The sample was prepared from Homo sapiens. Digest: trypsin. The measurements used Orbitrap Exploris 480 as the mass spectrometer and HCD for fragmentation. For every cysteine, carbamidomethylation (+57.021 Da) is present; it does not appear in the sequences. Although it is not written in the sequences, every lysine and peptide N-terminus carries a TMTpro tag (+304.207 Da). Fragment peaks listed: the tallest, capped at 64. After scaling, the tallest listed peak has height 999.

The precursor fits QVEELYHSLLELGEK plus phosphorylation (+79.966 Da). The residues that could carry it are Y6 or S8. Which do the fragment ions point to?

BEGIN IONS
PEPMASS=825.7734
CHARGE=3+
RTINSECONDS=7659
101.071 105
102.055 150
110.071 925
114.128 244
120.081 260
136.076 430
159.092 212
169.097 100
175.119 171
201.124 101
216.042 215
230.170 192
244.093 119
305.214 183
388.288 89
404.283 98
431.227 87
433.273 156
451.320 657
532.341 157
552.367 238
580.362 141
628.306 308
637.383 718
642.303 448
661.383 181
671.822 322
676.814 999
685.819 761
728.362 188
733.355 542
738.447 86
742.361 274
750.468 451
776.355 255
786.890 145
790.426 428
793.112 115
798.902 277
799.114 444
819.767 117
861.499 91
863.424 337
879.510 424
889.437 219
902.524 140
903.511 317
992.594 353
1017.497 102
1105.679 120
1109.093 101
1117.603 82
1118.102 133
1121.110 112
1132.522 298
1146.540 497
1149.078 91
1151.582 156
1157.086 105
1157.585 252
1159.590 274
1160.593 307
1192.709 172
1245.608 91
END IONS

The site of modification is Y6; the peptide is QVEELY[Phospho]HSLLELGEK. On the basis of b7++ at 642.303, b6+ at 1146.540 and y8+ at 1192.709, the site that fits is Y6, not S8.

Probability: 99%
Marked peaks: 101.071 is Q immonium; 102.055 is E immonium; 110.071 is H immonium; 136.076 is Y immonium; 201.124 is int(SL); 216.042 is Y(ph) immonium; 305.214 is cleaved tag; 433.273 is b1+; 451.320 is y1+; 532.341 is b2+; 580.362 is y2+; 637.383 is y3+; 642.303 is b7++; 661.383 is b3+; 676.814 is b8-H2O++; 685.819 is b8++; 733.355 is b9-H2O++; 742.361 is b9++; 750.468 is y4+; 790.426 is b4+; 793.112 is precursor-H3PO4+++; 798.902 is b10++; 819.767 is precursor-H2O+++; 861.499 is y5-H2O+; 863.424 is b11++; 879.510 is y5+; 903.511 is b5+; 992.594 is y6+; 1105.679 is y7+; 1146.540 is b6+; 1192.709 is y8+